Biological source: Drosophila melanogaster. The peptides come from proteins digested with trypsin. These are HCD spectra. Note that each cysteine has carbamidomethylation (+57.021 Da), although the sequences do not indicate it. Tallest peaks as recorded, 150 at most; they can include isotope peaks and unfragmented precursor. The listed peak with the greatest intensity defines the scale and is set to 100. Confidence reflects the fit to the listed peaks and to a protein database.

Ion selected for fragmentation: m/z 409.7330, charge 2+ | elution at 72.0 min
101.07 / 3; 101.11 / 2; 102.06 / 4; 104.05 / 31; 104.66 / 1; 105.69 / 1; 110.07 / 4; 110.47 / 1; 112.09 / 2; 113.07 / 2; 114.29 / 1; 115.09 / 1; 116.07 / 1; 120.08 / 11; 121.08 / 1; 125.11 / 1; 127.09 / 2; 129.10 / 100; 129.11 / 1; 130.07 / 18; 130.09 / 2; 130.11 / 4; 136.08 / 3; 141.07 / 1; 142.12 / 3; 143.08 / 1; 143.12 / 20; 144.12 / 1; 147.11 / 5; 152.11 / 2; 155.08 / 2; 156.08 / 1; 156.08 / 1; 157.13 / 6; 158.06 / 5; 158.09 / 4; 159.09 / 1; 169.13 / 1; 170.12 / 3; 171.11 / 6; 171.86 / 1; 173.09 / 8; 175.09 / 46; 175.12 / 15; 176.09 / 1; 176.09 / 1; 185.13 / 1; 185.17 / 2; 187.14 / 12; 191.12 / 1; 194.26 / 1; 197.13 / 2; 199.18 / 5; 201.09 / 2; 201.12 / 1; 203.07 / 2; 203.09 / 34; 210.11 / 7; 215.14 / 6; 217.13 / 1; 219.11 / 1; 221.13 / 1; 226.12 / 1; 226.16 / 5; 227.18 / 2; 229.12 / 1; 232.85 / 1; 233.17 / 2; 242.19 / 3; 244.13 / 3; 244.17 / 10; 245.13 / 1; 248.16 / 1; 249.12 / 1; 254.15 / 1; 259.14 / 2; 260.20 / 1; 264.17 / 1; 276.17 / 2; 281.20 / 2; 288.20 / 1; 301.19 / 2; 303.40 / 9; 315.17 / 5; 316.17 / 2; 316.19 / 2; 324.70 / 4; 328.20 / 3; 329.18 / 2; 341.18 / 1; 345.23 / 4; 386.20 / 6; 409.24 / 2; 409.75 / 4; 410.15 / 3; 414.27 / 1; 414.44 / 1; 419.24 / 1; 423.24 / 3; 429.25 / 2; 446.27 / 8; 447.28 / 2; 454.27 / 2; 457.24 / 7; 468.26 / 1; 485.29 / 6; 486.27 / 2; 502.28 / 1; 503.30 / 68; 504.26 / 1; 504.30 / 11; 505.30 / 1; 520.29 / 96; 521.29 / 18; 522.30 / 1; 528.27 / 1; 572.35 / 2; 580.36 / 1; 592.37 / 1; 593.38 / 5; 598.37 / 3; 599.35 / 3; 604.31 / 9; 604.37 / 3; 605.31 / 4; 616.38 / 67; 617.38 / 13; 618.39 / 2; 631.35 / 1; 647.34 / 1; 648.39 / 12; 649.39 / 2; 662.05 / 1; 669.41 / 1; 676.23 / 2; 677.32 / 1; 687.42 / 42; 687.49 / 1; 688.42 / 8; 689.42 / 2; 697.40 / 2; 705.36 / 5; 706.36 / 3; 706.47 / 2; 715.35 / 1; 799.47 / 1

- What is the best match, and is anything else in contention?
  MAIGTGIR
Confidence in the match: secure, 99%

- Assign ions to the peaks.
  Imm-M at 104.05, Imm-R-NH3 at 112.09, int IG-CO at 143.12, int IG-CO iso1 at 144.12, int AI-CO at 157.13, y1-NH3+ at 158.09, int IG at 171.11, a2+ at 175.09, y1+ at 175.12, a2+ iso1 at 176.09, int AI at 185.13, b2+ at 203.09, y2+ at 288.20, b3+ at 316.17, y3-NH3+ at 328.20, int IGTG at 329.18, y3+ at 345.23, y4-NH3+ at 429.25, y4+ at 446.27, y4+ iso1 at 447.28, y5-H2O+ at 485.29, y5-NH3+ at 486.27, y5+ at 503.30, y5+ iso1 at 504.30, y5+ iso2 at 505.30, y6-H2O+ at 598.37, y6-NH3+ at 599.35, y6+ at 616.38, y6+ iso1 at 617.38, y6+ iso2 at 618.39, y7-H2O+ at 669.41, y7+ at 687.42, y7+ iso1 at 688.42, y7+ iso2 at 689.42

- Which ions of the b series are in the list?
  b2 and b3.

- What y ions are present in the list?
  y1, y2, y3, y4, y5, y6 and y7.